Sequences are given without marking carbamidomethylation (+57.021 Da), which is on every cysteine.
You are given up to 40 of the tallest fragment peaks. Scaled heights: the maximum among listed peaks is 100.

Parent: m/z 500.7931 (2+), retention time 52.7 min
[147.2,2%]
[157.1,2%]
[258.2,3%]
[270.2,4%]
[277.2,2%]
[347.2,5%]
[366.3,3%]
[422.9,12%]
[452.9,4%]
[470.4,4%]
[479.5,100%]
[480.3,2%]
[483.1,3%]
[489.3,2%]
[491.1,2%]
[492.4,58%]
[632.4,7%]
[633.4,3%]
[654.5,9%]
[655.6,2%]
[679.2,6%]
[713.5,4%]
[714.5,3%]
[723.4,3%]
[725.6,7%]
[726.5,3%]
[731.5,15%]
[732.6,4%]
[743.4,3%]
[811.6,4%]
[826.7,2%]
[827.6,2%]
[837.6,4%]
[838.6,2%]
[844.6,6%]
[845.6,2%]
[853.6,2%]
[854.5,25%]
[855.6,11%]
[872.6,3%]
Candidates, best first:
- (+43.01)-LIVREAEK	85%
- other	15%
Modifications: carbamylation on the N-terminus; Calculated mass: 999.5713 Da; Intensity explained: 40%; Bonds covered: 6 of 7; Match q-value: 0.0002; Source protein: Septum site-determining protein DivIVA (divIVA, P71021); Position in protein: 91-98; Precursor neutral mass: 999.572 Da
Annotation:
147.2 y1
347.2 y3
632.4 y5
731.5 y6
366.3 y6 2+
844.6 y7
422.9 y7 2+
157.1 b1
270.2 b2
654.5 b5
725.6 b6
854.5 b7
258.2 y2-H2O
713.5 y6-H2O
837.6 b7-NH3
633.4 y5 isotope
655.6 b5 isotope
726.5 b6 isotope
732.6 y6 isotope
838.6 b7-NH3 isotope
845.6 y7 isotope
855.6 b7 isotope

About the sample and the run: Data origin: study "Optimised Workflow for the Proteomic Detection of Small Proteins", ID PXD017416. Taxon: Bacillus subtilis subsp. subtilis str. 168. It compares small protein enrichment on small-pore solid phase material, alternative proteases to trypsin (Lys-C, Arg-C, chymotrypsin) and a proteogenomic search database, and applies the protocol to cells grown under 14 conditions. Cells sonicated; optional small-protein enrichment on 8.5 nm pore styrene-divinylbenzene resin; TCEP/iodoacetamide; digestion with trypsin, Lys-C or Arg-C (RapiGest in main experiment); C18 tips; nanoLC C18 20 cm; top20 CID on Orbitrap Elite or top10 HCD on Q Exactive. The sample: strain: 168 trp+; material: cells; extract: Lys-C digest; method: LTQ Orbitrap Elite, CID. The digesting enzyme was trypsin. Fragmentation by CID. Fragment m/z values are accurate only to about 0.5.